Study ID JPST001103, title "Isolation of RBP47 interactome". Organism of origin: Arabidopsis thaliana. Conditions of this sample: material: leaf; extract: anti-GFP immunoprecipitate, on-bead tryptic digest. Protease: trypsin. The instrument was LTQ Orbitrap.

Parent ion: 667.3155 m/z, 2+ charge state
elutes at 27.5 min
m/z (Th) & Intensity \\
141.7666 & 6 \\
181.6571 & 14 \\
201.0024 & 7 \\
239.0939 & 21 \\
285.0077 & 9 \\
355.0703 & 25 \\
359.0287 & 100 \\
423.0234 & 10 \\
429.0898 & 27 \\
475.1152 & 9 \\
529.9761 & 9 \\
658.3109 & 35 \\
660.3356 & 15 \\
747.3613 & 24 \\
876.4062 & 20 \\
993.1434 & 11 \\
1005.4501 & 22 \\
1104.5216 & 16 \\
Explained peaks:
658.3109 → prec-H2O++
660.3356 → y6
747.3613 → y7
876.4062 → y8
1005.4501 → y9
1104.5216 → y10
Likeliest peptide: QTVEESPNSNTK
How sure: 90%
PTMs: none
Molecular formula: C53H88N16O24
Monoisotopic mass: 1332.6157 Da
Error: +0.5 ppm
Backbone bonds with an ion: 5 of 11
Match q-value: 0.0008
Neutral mass: 1332.616 Da